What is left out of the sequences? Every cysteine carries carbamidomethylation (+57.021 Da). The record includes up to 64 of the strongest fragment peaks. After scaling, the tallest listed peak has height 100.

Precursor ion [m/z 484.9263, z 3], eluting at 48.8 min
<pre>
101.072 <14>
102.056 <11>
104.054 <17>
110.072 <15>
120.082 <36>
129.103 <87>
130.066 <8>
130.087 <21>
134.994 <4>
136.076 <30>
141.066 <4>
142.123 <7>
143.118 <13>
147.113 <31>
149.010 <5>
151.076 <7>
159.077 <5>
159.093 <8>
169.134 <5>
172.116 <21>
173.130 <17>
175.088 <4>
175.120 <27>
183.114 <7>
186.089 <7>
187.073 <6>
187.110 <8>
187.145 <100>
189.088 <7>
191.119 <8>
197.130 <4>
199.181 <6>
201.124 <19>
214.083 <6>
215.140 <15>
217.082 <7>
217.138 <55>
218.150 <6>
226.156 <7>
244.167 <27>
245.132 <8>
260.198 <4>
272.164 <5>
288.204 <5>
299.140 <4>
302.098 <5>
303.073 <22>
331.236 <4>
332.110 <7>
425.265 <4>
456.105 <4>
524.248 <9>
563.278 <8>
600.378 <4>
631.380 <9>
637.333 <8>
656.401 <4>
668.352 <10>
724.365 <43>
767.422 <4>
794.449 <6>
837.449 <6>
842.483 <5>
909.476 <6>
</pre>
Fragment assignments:
147.113 y1 +K
218.150 y2 +A
331.236 y3 +I
631.380 y6 +GKD
794.449 y7 +Y
909.476 y8 +D
563.278 y10++ +SE
215.140 b2 +TI
129.103 y1-H2O
130.087 y1-NH3
201.124 y2-NH3
197.130 b2-H2O
187.145 a2
332.110 int SED
102.056 E immonium
136.076 Y immonium
Likeliest peptide: TILSEDYGKDIAK
How sure: firm, 99%
Also possible: none
Modifications: none
Formula: C64H105N15O23
Calculated mass: 1451.7508 Da
Intensity explained: 41%
Bonds covered: 8 of 12
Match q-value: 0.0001
Source protein: Triosephosphate isomerase (tpiA, Q1Q4R7)
Protein positions: 198-210
Measured neutral mass: 1451.757 Da
Likely interfering peptide: MISLAYDR, 2+, precursor 484.75. Ions: y1 175.120, b2 245.132, y4 524.248, y5 637.333, y6 724.365, y7 837.449

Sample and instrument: Species in the dataset: Candidatus Kuenenia stuttgartensis and Candidatus Brocadia sapporoensis. Sample details: material: enrichment culture biomass. Enzyme used for proteolysis: trypsin. These are HCD spectra acquired on Q Exactive.